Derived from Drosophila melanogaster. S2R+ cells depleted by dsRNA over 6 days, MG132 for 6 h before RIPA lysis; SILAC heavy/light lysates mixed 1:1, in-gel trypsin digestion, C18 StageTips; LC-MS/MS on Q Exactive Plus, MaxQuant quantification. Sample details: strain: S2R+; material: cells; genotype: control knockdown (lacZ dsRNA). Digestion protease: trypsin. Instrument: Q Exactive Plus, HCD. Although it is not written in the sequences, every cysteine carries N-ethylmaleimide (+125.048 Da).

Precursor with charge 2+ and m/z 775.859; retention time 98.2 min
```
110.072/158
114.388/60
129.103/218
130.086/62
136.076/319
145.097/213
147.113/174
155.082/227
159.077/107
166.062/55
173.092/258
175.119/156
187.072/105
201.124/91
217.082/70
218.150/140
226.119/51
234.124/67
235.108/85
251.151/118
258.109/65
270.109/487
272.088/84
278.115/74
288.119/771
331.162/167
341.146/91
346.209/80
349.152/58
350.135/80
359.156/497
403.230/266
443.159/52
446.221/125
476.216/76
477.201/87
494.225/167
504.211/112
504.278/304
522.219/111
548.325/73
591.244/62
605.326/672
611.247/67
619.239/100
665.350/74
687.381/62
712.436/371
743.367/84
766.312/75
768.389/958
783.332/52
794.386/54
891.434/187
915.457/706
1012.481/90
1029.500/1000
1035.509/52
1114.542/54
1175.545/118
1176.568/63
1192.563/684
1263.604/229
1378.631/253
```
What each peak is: 129.10 -> y1-H2O | 130.09 -> y1-NH3 | 136.08 -> imm. Y | 145.10 -> a2 | 147.11 -> y1 | 155.08 -> b2-H2O | 159.08 -> int(TG) | 173.09 -> b2 | 187.07 -> int(DA) | 201.12 -> y2-NH3 | 217.08 -> int(TD) | 218.15 -> y2 | 235.11 -> int(AY) | 270.11 -> b3-H2O | 278.12 -> int(YN) | 288.12 -> b3 | 331.16 -> a4 | 341.15 -> b4-H2O | 346.21 -> y3 | 349.15 -> int(AYN) | 350.14 -> int(DAY) | 359.16 -> b4 | 403.23 -> y4 | 494.23 -> a5 | 504.21 -> b5-H2O | 504.28 -> y5 | 522.22 -> b5 | 605.33 -> y6 | 619.24 -> b6-NH3 | 768.39 -> y7 | 783.33 -> b7 | 915.46 -> y8 | 1012.48 -> y9-NH3 | 1029.50 -> y9 | 1175.55 -> y10-NH3 | 1192.56 -> y10 | 1263.60 -> y11 | 1378.63 -> y12
Likeliest peptide: ATDAYNFYTTGQAK
ID confidence: 0.99
PTMs: none; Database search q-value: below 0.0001; From protein: Protein clueless (clu, A1ZAB5); Position in protein: 1100-1113; Protein's organism: Drosophila melanogaster; Neutral mass: 1549.703 Da